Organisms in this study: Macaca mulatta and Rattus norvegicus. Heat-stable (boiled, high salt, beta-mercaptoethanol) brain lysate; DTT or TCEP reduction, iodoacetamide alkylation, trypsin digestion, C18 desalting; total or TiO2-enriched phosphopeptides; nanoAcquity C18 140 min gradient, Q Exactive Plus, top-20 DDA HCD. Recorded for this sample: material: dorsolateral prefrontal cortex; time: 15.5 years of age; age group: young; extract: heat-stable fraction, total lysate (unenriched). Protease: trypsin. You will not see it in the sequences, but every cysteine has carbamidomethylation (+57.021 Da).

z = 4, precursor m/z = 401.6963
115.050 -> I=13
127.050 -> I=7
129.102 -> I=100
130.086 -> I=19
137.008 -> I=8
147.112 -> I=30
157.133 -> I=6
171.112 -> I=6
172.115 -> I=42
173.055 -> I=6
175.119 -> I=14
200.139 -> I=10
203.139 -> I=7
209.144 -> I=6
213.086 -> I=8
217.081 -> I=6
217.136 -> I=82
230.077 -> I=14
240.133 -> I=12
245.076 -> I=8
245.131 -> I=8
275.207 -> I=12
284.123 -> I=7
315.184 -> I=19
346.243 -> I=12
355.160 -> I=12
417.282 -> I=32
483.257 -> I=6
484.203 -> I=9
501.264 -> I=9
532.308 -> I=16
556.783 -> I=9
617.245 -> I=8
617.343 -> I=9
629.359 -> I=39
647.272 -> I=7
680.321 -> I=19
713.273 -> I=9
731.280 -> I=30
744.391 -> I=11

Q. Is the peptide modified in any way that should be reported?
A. Modifications to report: none.

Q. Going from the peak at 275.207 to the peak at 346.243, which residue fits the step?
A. A residue mass of 71.037, that of alanine (A), matches the observed gap of 71.036.

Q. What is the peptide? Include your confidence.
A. MLGGDEEKDPDAAKK - 0.99

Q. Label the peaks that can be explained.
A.
147.112 → y1
275.207 → y2
346.243 → y3
417.282 → y4
209.144 → y4 2+
532.308 → y5
629.359 → y6
315.184 → y6 2+
744.391 → y7
501.264 → y9 2+
680.321 → y13 2+
245.131 → b2
129.102 → y1-H2O
130.086 → y1-NH3
556.783 → y10-H2O 2+
217.136 → a2
115.050 → int. GG
171.112 → int. LG
173.055 → int. GD
200.139 → int. AK
213.086 → int. DP
217.081 → int. DE-CO
230.077 → int. GGD
245.076 → int. DE
284.123 → int. PDA
355.160 → int. PDAA
483.257 → int. PDAAK

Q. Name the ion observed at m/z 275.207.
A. The annotation at m/z 275.207 is y2, which stands for the last 2 residues (KK), charge 1+.